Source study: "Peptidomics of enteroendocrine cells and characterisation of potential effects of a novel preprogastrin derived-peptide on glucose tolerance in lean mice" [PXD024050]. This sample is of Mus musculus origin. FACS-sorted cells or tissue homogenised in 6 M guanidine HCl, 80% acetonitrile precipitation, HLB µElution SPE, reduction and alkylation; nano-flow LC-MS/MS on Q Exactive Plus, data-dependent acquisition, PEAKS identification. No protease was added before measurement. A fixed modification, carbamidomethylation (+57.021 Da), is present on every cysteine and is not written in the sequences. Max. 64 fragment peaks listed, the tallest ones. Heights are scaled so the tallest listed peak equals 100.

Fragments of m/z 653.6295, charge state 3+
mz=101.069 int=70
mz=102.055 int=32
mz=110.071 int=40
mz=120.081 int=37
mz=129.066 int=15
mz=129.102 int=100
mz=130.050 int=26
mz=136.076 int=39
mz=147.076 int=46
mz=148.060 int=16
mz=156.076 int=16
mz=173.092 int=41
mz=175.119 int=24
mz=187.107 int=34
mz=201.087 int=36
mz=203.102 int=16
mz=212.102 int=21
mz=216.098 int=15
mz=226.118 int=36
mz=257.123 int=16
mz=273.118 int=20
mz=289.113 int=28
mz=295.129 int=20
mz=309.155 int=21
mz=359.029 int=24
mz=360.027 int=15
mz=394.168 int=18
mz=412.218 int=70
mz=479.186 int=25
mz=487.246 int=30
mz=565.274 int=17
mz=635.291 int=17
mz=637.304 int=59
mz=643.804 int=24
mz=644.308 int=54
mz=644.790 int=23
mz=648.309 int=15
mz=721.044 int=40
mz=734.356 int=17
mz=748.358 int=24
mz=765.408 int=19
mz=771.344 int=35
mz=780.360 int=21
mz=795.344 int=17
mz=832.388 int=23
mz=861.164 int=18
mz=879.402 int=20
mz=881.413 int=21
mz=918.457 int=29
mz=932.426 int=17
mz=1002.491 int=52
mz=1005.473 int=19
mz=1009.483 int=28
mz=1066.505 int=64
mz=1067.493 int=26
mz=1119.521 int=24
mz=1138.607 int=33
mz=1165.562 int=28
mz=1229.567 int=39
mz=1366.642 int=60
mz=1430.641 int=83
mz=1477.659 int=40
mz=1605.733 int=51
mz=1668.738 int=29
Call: SGQQQSNYGPM(+15.99)KGGSFGGR
P(correct): 0.90
PTMs: oxidation on M11; Precursor mass error: -1.7 ppm; Backbone bonds with an ion: 7 of 18; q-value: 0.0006; Measured neutral mass: 1957.867 Da; Order not fixed by the main ion series: S1-Q3, S6-N7, P10-K12, G13-G18
Labelled peaks:
* 101.07 = imm(Q)
* 120.08 = imm(F)
* 136.08 = imm(Y)
* 175.12 = y1
* 273.12 = b3
* 637.30 = y7
* 771.34 = y15-NH3(2+)
* 1009.48 = y10
* 1066.51 = y11
* 1165.56 = y12-CH4SO
* 1229.57 = y12
* 1366.64 = y14-CH4SO
* 1430.64 = y14
* 1668.74 = y16-H2O